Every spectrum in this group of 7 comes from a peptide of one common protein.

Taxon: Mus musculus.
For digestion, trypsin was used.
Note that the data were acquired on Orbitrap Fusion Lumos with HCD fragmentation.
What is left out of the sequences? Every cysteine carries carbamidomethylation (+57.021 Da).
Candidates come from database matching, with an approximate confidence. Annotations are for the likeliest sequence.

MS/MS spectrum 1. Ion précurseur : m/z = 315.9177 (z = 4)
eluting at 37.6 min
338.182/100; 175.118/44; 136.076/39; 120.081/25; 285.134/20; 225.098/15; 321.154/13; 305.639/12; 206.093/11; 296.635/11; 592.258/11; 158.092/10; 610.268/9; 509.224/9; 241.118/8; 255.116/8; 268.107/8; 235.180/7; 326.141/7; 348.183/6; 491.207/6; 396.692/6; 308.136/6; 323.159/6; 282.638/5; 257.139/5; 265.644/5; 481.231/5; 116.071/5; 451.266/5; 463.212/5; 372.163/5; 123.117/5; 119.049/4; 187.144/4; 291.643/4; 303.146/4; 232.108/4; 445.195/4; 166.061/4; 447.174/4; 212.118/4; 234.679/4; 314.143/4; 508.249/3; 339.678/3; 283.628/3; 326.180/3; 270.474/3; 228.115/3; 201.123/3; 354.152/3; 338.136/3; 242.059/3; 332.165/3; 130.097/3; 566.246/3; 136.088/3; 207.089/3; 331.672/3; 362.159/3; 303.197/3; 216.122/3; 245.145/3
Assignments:
175.118  y1+
338.182  y2+
451.266  y3+
326.180  y8+++
285.134  b2+
372.163  b3+
509.224  b4+
255.116  b4++
610.268  b5+
305.639  b5++
158.092  y1-NH3+
321.154  y2-NH3+
354.152  b3-H2O+
592.258  b5-H2O+
296.635  b5-H2O++
396.692  b7-H2O++
257.139  a2+
481.231  a4+
201.123  internal LS
207.089  internal HS-H2O
225.098  internal HS
362.159  internal HSH
120.081  immonium F
136.076  immonium Y
Candidates, best first:
#1 FHSHTLSLYR (99%)

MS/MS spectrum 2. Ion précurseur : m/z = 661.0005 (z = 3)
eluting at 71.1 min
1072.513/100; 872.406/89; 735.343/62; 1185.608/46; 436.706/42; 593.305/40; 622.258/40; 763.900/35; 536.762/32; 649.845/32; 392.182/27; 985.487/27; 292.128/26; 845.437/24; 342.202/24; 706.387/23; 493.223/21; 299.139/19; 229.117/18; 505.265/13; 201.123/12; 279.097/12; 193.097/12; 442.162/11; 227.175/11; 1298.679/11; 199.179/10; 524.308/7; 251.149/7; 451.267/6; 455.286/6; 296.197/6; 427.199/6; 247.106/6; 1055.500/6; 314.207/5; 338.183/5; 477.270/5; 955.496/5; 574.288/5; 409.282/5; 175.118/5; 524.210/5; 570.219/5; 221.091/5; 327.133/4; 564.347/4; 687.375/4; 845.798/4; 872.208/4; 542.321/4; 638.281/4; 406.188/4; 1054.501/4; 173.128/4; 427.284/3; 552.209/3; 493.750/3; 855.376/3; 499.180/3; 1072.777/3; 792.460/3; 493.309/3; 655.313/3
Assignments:
175.118  y1+
406.188  y3+
493.223  y4+
622.258  y5+
735.343  y6+
872.406  y7+
436.706  y7++
985.487  y8+
1072.513  y9+
536.762  y9++
1185.608  y10+
593.305  y10++
1298.679  y11+
649.845  y11++
706.387  y12++
763.900  y13++
845.437  y14++
292.128  b3+
570.219  b5+
855.376  y7-NH3+
1054.501  y9-H2O+
1055.500  y9-NH3+
552.209  b5-H2O+
655.313  precursor-NH3+++
173.128  internal IS-CO
193.097  internal GY-CO
199.179  internal LL-CO
201.123  internal IS
221.091  internal GY
227.175  internal LL
229.117  internal DL
251.149  internal IH
279.097  internal YD
296.197  internal LIS-H2O
299.139  internal YY-CO
314.207  internal LIS
327.133  internal YY
338.183  internal SIH
342.202  internal DLL
392.182  internal YDL
442.162  internal YYD
451.267  internal ISIH
455.286  internal DLLI
499.180  internal GYYD
505.265  internal YDLL
Candidates, best first:
#1 AGYYDLLISIHLESACR (99%)

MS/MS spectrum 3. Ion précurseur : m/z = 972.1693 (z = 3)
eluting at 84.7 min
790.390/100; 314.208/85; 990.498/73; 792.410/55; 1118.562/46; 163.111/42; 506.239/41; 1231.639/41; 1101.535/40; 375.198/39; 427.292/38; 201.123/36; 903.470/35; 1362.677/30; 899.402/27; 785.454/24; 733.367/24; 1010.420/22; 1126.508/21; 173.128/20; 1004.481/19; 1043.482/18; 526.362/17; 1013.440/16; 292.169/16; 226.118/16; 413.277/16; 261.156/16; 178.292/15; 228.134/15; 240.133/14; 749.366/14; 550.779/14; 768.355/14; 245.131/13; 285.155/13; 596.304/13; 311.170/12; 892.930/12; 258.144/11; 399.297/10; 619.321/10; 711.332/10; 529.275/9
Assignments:
261.156  y2+
375.198  y3+
506.239  y4+
619.321  y5+
733.367  y6+
790.390  y7+
903.470  y8+
990.498  y9+
1118.562  y10+
1231.639  y11+
1362.677  y12+
201.123  b2+
314.208  b3+
427.292  b4+
526.362  b5+
785.454  b7+
1101.535  y10-NH3+
550.779  y10-H2O++
173.128  a2+
399.297  a4+
226.118  internal PQ
228.134  internal VQ
240.133  internal SIG-H2O
245.131  internal LM
258.144  internal SIG
285.155  internal IGN
711.332  internal PQEENL
Candidates, best first:
#1 SLLIVQMGPQEENLMIQSIGNIMNNK (99%)

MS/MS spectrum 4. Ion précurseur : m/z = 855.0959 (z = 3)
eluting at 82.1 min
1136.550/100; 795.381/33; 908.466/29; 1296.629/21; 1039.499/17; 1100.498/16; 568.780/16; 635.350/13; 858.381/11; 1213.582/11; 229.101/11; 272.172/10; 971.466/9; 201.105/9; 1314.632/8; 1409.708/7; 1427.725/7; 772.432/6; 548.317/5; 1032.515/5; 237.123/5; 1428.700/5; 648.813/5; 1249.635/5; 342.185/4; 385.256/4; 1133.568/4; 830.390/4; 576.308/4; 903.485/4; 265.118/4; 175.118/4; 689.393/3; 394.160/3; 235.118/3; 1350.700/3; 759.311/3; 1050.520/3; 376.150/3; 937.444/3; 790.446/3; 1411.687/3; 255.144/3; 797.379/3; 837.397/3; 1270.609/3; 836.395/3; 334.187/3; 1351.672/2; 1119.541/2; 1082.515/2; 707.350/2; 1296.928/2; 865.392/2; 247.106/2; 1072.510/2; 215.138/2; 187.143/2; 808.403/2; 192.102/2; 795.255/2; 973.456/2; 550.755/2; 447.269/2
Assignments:
175.118  y1+
272.172  y2+
385.256  y3+
548.317  y4+
635.350  y5+
795.381  y6+
908.466  y7+
1039.499  y8+
1136.550  y9+
568.780  y9++
1249.635  y10+
1350.700  y11+
265.118  b2+
394.160  b3+
759.311  b6+
858.381  b7+
971.466  b8+
1100.498  b9+
550.755  b9++
1213.582  b10+
1314.632  b11+
1427.725  b12+
255.144  y2-NH3+
1119.541  y9-NH3+
247.106  b2-H2O+
376.150  b3-H2O+
1082.515  b9-H2O+
1296.629  b11-H2O+
648.813  b11-H2O++
1409.708  b12-H2O+
237.123  a2+
830.390  a7+
1072.510  a9+
187.143  internal IT-CO
201.105  internal MP-CO
215.138  internal IT
229.101  internal MP
235.118  internal PH
334.187  internal PHV
342.185  internal LPM
447.269  internal PHVI
689.393  internal PHVIEI
Candidates, best first:
#1 YTEMPHVIEITLPMLCSYLPR (99%)

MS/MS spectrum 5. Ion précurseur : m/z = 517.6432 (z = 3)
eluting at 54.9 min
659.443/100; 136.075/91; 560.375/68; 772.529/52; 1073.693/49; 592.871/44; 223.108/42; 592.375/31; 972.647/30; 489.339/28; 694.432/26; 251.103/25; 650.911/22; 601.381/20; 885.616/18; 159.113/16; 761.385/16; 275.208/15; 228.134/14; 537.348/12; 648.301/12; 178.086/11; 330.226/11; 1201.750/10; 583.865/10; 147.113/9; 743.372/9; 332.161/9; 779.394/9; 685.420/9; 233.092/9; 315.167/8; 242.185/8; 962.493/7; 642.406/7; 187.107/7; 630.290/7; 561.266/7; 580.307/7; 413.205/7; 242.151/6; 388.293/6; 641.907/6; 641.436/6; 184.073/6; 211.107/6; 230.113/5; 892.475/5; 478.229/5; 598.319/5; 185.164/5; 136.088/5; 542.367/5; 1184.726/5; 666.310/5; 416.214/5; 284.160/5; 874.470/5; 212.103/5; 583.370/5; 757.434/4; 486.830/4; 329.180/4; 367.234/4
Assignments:
147.113  y1+
275.208  y2+
388.293  y3+
489.339  y4+
560.375  y5+
659.443  y6+
330.226  y6++
772.529  y7+
885.616  y8+
972.647  y9+
486.830  y9++
1073.693  y10+
537.348  y10++
1201.750  y11+
601.381  y11++
650.911  y12++
694.432  y13++
251.103  b2+
478.229  b4+
666.310  b6+
779.394  b7+
892.475  b8+
542.367  y5-H2O+
641.436  y6-H2O+
1184.726  y11-NH3+
592.375  y11-H2O++
592.871  y11-NH3++
641.907  y12-H2O++
685.420  y13-H2O++
233.092  b2-H2O+
332.161  b3-H2O+
561.266  b5-H2O+
648.301  b6-H2O+
761.385  b7-H2O+
874.470  b8-H2O+
223.108  a2+
159.113  internal SV-CO
187.107  internal SV
212.103  internal QT-H2O
228.134  internal VQ
230.113  internal QT
242.185  internal LK
315.167  internal SVQ
329.180  internal VQT
416.214  internal SVQT
136.075  immonium Y
642.406  y12-H2O++ M+1
Candidates, best first:
#1 YSVQTSLIVATLKK (99%)

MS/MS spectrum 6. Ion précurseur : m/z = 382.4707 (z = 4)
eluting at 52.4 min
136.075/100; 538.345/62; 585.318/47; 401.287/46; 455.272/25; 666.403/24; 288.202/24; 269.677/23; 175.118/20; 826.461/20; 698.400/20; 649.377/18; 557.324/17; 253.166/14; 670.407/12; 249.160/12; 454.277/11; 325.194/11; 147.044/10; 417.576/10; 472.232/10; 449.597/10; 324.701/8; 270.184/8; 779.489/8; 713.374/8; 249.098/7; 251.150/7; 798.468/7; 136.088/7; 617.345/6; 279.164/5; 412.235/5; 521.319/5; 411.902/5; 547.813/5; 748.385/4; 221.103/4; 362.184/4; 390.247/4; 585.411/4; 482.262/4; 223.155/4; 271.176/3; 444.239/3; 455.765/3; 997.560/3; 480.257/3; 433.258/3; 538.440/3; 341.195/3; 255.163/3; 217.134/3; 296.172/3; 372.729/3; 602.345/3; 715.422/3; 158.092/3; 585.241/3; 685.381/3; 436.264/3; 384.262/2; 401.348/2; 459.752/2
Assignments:
175.118  y1+
288.202  y2+
401.287  y3+
538.345  y4+
269.677  y4++
666.403  y5+
779.489  y6+
390.247  y6++
455.765  y7++
997.560  y8+
547.813  y9++
417.576  y10+++
455.272  y11+++
433.258  b3+
217.134  b3++
617.345  b5+
748.385  b6+
158.092  y1-NH3+
271.176  y2-NH3+
384.262  y3-NH3+
521.319  y4-NH3+
649.377  y5-NH3+
325.194  y5-NH3++
249.160  a2+
223.155  internal HL-CO
251.150  internal HL
341.195  internal RPS
454.277  internal IRPS
472.232  internal RPSM
136.075  immonium Y
Candidates, best first:
#1 YIRPSMLQHLLR (99%)

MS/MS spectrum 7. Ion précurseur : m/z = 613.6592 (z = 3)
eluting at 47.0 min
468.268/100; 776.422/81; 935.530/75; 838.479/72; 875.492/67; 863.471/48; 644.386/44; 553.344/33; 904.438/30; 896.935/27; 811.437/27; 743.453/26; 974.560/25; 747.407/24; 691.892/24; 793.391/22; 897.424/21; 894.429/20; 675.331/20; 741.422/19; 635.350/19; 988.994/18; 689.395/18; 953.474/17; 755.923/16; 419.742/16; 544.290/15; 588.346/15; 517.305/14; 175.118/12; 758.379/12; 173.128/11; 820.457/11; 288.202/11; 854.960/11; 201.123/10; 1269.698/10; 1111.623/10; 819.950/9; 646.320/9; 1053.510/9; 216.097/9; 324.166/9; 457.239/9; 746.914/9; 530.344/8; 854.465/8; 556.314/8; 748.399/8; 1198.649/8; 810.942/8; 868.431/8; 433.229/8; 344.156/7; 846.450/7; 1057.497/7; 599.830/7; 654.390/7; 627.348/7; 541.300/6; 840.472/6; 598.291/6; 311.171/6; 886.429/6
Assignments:
175.118  y1+
553.344  y5+
654.390  y6+
741.422  y7+
838.479  y8+
419.742  y8++
935.530  y9+
468.268  y9++
544.290  b4+
675.331  b5+
904.438  b7+
820.457  y8-H2O+
886.429  b7-H2O+
Candidates, best first:
#1 K(gg)VAMMTQPPSTPALPR (99%)
Probable second peptide in the scan: LSQQIASHVVSTATQLR [z=3] - b2+ 201.123, y2+ 288.202, b4+ 457.239, y4+ 517.305, y5+ 588.346, y6+ 689.395, y7+ 776.422, y8+ 875.492, y9+ 974.560, y10+ 1111.623, y11+ 1198.649

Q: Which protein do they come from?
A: Ryanodine receptor 1 (Ryr1, E9PZQ0).